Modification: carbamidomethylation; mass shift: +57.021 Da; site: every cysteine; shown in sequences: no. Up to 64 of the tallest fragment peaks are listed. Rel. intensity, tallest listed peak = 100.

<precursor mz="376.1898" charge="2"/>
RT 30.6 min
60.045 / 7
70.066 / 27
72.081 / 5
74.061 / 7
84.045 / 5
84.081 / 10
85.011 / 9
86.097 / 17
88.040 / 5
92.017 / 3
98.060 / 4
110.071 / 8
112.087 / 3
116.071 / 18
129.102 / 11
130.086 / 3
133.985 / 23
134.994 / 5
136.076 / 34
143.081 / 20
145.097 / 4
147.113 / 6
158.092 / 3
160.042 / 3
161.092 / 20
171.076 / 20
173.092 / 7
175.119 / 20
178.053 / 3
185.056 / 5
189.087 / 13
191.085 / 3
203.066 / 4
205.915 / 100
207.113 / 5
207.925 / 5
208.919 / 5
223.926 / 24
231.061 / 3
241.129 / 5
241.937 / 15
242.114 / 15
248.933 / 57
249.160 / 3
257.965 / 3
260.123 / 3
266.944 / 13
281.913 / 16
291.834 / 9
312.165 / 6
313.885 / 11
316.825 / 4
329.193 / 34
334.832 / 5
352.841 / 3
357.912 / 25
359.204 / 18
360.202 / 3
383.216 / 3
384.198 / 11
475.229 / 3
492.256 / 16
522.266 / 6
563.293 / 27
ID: STAYPGR
Confidence in the match: 90%
Other possibilities: nothing close
Elemental formula: C32H50N10O11
Precursor mass error: -1.3 ppm
Intensity explained: 33%
Cleavages seen: 4 of 6
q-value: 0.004
Protein's organism: Mus musculus
Measured neutral mass: 750.365 Da
Residues whose order the peaks leave open: S1-T2, P5-G6
Peak assignments: 60.045 -> a1; 70.066 -> imm(P); 74.061 -> imm(T); 112.087 -> imm(R-NH3); 136.076 -> imm(Y); 158.092 -> y1-NH3; 161.092 -> a2; 171.076 -> b2-H2O; 175.119 -> y1; 189.087 -> b2; 242.114 -> b3-H2O; 260.123 -> b3; 312.165 -> y3-NH3; 329.193 -> y3; 475.229 -> y4-NH3; 492.256 -> y4; 563.293 -> y5

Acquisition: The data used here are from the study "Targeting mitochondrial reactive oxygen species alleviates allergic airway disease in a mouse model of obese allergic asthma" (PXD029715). Organisms in this study: Bos taurus and Mus musculus. Experimental condition: material: lung tissue; extract: DCP-Bio1 pull-down of cysteine-sulfenylated proteins. The digesting enzyme was trypsin. Which instrument? Q Exactive Plus.